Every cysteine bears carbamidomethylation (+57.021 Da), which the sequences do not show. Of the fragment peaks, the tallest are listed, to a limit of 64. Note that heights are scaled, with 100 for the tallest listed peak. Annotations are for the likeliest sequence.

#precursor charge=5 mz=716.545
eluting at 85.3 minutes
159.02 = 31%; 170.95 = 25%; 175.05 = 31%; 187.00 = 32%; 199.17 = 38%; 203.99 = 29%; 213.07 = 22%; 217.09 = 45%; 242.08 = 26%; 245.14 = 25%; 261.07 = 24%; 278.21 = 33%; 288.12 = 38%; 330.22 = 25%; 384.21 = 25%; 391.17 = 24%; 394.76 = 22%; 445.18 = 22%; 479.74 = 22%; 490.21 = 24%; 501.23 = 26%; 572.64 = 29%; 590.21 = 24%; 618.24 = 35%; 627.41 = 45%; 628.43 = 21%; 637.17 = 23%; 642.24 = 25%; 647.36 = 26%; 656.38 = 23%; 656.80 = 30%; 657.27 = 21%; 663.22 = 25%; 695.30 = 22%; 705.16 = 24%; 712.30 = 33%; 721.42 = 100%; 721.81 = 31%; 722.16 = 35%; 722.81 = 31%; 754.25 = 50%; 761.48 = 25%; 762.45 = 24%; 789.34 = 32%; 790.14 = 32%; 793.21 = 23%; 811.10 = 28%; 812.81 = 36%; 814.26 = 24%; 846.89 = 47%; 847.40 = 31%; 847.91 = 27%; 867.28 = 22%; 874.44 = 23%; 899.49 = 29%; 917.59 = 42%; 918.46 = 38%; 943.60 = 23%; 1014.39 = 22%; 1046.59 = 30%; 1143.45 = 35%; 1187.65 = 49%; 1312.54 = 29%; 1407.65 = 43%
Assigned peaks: {"y2": 278.21, "y3": 391.17, "y5": 618.24, "y7++": 394.76, "y8": 917.59, "y9": 1046.59, "y12": 1407.65, "y15++": 846.89, "b2": 170.95, "b7++": 384.21, "b12": 1312.54, "b12++": 656.80, "b13++": 721.42, "y2-NH3": 261.07, "y8-H2O": 899.49, "y4 or b9++": 490.21}
Best match: GIKPQKDPDMAMEICATDAVDDMEEGLKVLMK
Confidence: 0.99
Other contenders: none found
Modifications: only the fixed ones | Molecular formula: C150H252N38O52S5 | Intensity explained: 29% | Backbone bonds with an ion: 12 of 31 | Protein match: Pre-rRNA-processing protein TSR1 homolog (TSR1, Q2NL82) | Neutral mass: 3577.689 Da

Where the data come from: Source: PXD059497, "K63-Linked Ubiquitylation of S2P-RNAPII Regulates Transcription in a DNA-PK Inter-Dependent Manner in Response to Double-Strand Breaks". Species sampled: Homo sapiens. The sample: strain: U2OS; material: cell lysate immunoprecipitate; treatment: neocarzinostatin; time: 2 h; antibody: control IgG; extract: immunoprecipitation, on-bead digestion. Proteolysis: trypsin. MS/MS on Orbitrap Fusion Lumos, fragmentation by HCD. Expect fragment mass errors of up to 0.5 m/z.